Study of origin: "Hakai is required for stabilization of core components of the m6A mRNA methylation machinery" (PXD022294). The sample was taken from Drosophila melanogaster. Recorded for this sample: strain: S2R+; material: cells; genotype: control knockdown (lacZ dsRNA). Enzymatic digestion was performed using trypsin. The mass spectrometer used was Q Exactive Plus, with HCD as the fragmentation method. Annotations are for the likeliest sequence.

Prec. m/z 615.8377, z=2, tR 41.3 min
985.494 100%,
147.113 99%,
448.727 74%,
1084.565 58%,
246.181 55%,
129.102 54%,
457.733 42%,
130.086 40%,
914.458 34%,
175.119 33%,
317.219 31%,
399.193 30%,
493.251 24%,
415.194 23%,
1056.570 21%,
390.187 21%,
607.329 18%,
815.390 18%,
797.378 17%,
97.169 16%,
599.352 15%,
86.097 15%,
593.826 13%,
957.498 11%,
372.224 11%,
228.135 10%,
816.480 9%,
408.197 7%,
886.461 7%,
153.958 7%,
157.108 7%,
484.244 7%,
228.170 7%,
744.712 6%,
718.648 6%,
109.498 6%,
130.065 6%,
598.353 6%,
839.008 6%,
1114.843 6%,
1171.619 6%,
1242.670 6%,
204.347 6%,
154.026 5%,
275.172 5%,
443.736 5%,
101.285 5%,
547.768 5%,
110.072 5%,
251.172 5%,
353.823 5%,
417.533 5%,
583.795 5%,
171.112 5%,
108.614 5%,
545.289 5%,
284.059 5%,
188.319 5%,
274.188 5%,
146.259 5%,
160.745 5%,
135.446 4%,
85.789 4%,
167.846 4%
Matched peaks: 147.113 is y1 +K, 246.181 is y2 +V, 317.219 is y3 +A, 816.480 is y8, 415.194 is b3 +REE, 815.390 is b7, 408.197 is b7(2+), 914.458 is b8 +V, 457.733 is b8(2+), 985.494 is b9 +A, 493.251 is b9(2+), 1084.565 is b10 +V, 129.102 is y1-H2O, 130.086 is y1-NH3, 228.170 is y2-H2O, 797.378 is b7-H2O, 399.193 is b7-H2O(2+), 448.727 is b8-H2O(2+), 484.244 is b9-H2O(2+), 886.461 is a8, 957.498 is a9, 1056.570 is a10, 607.329 is precursor-NH3(2+), 171.112 is int VA
Candidate: REEPTTTVAVK (99%)
Calculated monoisotopic mass: 1229.6616 Da
Share of listed intensity explained: 72%
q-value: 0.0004